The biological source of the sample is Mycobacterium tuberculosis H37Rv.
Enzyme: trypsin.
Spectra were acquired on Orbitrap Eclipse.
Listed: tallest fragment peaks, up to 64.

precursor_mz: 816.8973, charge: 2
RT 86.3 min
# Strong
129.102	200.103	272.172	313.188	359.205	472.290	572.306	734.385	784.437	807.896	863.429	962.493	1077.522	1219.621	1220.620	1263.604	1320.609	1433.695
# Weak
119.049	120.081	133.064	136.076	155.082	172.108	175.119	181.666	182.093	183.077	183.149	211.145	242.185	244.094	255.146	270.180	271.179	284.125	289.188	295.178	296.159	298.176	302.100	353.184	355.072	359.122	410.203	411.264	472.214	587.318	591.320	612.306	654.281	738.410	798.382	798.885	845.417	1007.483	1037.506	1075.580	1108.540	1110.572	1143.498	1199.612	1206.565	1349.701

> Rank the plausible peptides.
QALGGEDVEFDLSPR - very strong

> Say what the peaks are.
120.081 [imm. F], 172.108 [a2], 175.119 [y1], 182.093 [b2-18], 183.077 [b2-17], 200.103 [b2], 244.094 [int. GGE], 255.146 [y2-17], 272.172 [y2], 295.178 [b3-18], 296.159 [b3-17], 298.176 [int. LSP], 302.100 [int. GED], 313.188 [b3], 353.184 [b4-17], 359.122 [int. GGED], 359.205 [y3], 410.203 [b5-17], 472.290 [y4], 587.318 [y5], 734.385 [y6], 807.896 [prec-18^2+], 845.417 [y7-18], 863.429 [y7], 962.493 [y8], 1077.522 [y9], 1143.498 [b11-18], 1206.565 [y10], 1320.609 [y12], 1433.695 [y13]

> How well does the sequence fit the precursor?
The m/z should be 816.8968 in theory, so the error is +0.6 ppm.